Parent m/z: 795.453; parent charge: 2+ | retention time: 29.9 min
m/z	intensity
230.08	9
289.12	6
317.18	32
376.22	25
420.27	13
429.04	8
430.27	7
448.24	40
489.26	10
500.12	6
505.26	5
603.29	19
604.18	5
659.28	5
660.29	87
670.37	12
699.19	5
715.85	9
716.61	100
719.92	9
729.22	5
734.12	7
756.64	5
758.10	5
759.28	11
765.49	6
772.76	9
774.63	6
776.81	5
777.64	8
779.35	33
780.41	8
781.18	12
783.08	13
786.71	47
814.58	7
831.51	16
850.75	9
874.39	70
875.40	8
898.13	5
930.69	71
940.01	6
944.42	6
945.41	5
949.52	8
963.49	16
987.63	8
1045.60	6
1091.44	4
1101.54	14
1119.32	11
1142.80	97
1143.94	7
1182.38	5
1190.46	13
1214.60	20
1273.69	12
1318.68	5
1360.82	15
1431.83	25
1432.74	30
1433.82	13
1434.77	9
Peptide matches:
1. (+229.16)-SMPDVDLNLK(+229.16) (near certain)
Theoretical neutral mass: 1588.8900 Da; Bond coverage: 9 of 9; Organism: Homo sapiens; Termini: one end was not made by the enzyme
Peak identities: 716.61 [y4]; 1142.80 [y8]; 660.29 [b4]; 930.69 [y6]; 874.39 [b6]; 786.71 [prec-18^2+]; 448.24 [b2]; 317.18 [b1]; 376.22 [y1]; 1214.60 [b9]; 603.29 [y3]; 831.51 [y5]; 1101.54 [b8]; 420.27 [a2]; 1273.69 [y9]; 759.28 [b5]; 489.26 [y2]; 987.63 [b7]; 875.40 [b6 isotope]; 1143.94 [y8 isotope]; 814.58 [y5-17]; 1045.60 [y7]; 289.12 [a1]; 604.18 [y3 isotope]

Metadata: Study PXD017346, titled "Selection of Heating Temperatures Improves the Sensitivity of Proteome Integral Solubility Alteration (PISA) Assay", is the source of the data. Material from Homo sapiens was analysed. Sample conditions: material: cell line lysate. For digestion, trypsin was used. Fragmentation: CID; instrument: Orbitrap Fusion. The fragment scans are low resolution (about ±0.5 m/z).